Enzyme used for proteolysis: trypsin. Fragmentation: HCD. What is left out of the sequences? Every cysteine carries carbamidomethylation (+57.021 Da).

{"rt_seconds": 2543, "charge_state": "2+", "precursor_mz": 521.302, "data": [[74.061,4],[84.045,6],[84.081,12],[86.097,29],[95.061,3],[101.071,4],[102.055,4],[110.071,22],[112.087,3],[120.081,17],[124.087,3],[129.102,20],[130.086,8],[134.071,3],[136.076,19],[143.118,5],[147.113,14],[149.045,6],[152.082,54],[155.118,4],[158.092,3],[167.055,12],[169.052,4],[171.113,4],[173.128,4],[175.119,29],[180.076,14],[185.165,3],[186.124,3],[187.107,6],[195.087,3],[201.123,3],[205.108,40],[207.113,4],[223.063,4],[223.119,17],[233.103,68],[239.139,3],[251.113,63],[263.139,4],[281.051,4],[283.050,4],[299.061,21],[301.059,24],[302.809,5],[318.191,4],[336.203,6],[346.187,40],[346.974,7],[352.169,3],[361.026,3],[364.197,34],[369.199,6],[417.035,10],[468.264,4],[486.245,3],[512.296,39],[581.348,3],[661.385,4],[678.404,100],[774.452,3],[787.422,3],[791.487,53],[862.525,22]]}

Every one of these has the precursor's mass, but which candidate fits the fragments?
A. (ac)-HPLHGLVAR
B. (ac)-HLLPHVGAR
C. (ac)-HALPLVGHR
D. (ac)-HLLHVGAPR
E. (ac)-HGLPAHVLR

Candidate C: (ac)-HALPLVGHR. Matched b and y ions by option: 3 for A, 3 for B, 10 for C, 3 for D and 3 for E.

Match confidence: 0.85
Fragment matches: y1 175.119, y3 369.199, y4 468.264, y5 581.348, y6 678.404, y7 791.487, y8 862.525, b1 180.076, b2 251.113, b3 364.197, y1-NH3 158.092, y3-NH3 352.169, b2-H2O 233.103, b3-H2O 346.187, a1 152.082, a2 223.119, a3 336.203, parent-H2O++ 512.296, int. GH 195.087, imm L/I 86.097, imm H 110.071, imm R-NH3 112.087